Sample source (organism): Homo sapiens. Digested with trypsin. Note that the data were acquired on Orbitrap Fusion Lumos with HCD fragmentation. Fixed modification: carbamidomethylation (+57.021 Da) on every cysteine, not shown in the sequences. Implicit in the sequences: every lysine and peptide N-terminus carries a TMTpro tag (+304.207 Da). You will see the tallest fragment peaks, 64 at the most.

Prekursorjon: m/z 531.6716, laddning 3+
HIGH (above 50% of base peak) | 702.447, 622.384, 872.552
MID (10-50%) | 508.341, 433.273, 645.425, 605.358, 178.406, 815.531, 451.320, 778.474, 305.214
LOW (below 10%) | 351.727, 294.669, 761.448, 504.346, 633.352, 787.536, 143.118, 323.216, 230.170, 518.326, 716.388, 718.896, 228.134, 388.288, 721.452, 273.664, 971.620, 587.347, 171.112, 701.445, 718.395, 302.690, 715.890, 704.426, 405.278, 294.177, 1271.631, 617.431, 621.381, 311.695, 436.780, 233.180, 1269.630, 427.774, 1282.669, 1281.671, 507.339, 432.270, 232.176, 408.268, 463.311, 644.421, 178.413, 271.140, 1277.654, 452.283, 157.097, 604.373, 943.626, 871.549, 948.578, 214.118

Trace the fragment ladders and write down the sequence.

The 3+ precursor ion, m/z 531.6716, has neutral mass 1591.993 Da.

Stepping through the y ions from the C-terminus, beginning from water plus a proton (19.018):
y1 451.320: +432.302 = K(+304.21)
y2 508.341: +57.021 = G
y3 622.384: +114.043 = N
y4 721.452: +99.068 = V
y5 778.474: +57.022 = G
y7 948.578: +170.104 = possibly A + V, or G + L/I (order not shown)
Going from the last y ion to the whole peptide (MH+): 644.42 = a gap of unknown composition

b ladder as read from the N-terminus, with a proton (1.007) as the base:
b1 433.273: +432.266 = Q with the terminal +304.21
b3 645.425: +212.152 = possibly L/I + V (order not shown)
b4 702.447: +57.022 = G
b5 815.531: +113.084 = L/I
b6 872.552: +57.021 = G
b7 971.620: +99.068 = V
Gap from the last b ion to MH+ - H2O: 603.37 = a gap of unknown composition

Putting the steps together: Q{212.152}GLGVNGK. This is not a full sequence. Read L as L or I.

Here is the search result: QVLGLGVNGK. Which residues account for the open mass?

VL weighs 212.152, for the gap of 212.152.
Whole peptide: calculated 1591.991 Da, measured 1591.993.

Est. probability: 0.99
Labelled peaks: 143.118 -> internal LG-CO; 157.097 -> internal GV; 171.112 -> internal LG; 214.118 -> internal VN; 228.134 -> internal GLG; 271.140 -> internal GVN; 305.214 -> cleaved tag; 311.695 -> y_3 2+; 405.278 -> a_1; 433.273 -> b_1; 451.320 -> y_1; 504.346 -> a_2; 508.341 -> y_2; 604.373 -> y_3-H2O; 605.358 -> y_3-NH3; 617.431 -> a_3; 622.384 -> y_3; 645.425 -> b_3; 702.447 -> b_4; 704.426 -> y_4-NH3; 721.452 -> y_4; 761.448 -> y_5-NH3; 778.474 -> y_5; 787.536 -> a_5; 815.531 -> b_5; 872.552 -> b_6; 943.626 -> a_7; 948.578 -> y_7; 971.620 -> b_7